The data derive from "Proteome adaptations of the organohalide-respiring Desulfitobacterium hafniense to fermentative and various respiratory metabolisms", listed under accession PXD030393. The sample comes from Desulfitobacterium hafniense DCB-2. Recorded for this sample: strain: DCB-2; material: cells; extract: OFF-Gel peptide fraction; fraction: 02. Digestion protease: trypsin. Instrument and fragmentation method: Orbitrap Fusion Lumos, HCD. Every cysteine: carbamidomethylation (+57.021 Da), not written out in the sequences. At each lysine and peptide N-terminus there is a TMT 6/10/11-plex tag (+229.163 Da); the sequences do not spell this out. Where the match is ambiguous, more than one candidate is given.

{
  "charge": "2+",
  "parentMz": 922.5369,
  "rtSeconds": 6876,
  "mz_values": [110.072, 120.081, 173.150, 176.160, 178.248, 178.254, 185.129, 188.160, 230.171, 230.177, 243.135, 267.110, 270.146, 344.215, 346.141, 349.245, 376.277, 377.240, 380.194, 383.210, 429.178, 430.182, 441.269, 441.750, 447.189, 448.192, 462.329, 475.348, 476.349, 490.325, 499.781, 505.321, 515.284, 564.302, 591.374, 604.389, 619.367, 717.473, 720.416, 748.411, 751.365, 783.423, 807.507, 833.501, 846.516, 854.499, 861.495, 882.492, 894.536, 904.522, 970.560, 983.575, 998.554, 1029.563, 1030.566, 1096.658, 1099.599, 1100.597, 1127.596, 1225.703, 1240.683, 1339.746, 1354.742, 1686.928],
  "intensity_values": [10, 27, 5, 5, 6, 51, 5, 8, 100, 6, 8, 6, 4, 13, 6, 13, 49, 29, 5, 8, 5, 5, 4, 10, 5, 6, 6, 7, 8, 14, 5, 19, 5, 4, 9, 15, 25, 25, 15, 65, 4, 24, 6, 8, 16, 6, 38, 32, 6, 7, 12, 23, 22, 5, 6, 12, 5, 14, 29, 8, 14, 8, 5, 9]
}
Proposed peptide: FLEELHELVEK
Assignment confidence: 0.99
Mods: only the fixed ones
Elemental formula: C80[13C]8H140N16[15N]2O24
Explained intensity: 69%
Backbone bonds with an ion: 10 of 10
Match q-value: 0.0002
Protein: Transcriptional repressor NrdR (nrdR, B8G0R5)
Organism: Desulfitobacterium hafniense
Residues whose order the peaks leave open: none
Peak annotations:
110.07,Imm-H
120.08,Imm-F
230.17,tag ion
243.14,int LE
267.11,int HE
349.25,a1+
376.28,y1+
377.24,b1+
380.19,int ELH
462.33,a2+
490.33,b2+
499.78,b6++
505.32,y2+
564.30,b7++
591.37,a3+
604.39,y3+
619.37,b3+
717.47,y4+
720.42,a4+
748.41,b4+
833.50,a5+
846.52,y5+
861.50,b5+
970.56,a6+
983.58,y6+
998.55,b6+
1096.66,y7+
1099.60,a7+
1127.60,b7+
1225.70,y8+
1240.68,b8+
1339.75,b9+
1354.74,y9+